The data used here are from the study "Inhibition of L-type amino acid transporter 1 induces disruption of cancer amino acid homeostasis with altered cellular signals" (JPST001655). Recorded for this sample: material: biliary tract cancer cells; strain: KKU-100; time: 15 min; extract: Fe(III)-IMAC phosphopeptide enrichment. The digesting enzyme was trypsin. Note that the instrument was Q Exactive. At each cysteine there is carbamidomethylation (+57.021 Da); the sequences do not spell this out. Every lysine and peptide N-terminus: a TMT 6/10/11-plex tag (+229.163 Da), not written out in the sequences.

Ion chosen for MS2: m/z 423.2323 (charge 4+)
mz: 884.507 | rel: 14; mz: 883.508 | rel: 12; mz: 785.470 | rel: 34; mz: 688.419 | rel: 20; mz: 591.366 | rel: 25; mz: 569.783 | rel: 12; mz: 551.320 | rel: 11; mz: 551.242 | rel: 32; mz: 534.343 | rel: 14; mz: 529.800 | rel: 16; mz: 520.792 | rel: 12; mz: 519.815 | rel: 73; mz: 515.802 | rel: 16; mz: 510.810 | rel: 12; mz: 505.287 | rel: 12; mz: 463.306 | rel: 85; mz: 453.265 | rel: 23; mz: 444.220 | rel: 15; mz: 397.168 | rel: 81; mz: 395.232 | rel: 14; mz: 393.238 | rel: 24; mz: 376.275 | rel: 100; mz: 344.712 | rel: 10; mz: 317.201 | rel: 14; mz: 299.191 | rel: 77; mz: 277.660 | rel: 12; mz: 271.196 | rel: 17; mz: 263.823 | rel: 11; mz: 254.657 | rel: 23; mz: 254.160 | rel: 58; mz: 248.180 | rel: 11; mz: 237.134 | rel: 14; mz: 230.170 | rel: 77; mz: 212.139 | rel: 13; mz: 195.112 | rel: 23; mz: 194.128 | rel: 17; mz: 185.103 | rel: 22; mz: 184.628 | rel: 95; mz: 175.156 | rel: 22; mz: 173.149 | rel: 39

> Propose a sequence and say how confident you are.
S[+79.9663]PGTPRPPGASK
Match confidence: confident

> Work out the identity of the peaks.
int PP at 195.11, cleaved tag at 230.17, int PR at 254.16, y5++ at 344.71, y1+ at 376.28, y6++ at 393.24, b1+ at 397.17, b6-H2O++ at 444.22, b3-H3PO4+ at 453.27, y2+ at 463.31, int PRPPG at 505.29, y8-H2O++ at 510.81, y8++ at 519.82, b9-H3PO4++ at 529.80, y3+ at 534.34, b3+ at 551.24, b9-H2O++ at 569.78, y4+ at 591.37, y5+ at 688.42, y6+ at 785.47

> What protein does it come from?
Coiled-coil domain-containing protein 9 (CCDC9, Q9Y3X0), residues 80 to 91.

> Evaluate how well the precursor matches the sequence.
Referenced to the computed m/z of 423.2327, the error is -0.9 ppm.

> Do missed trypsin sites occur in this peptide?
No, none.

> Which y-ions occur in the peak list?
y1, y2, y3, y4, y5, y6 and y8.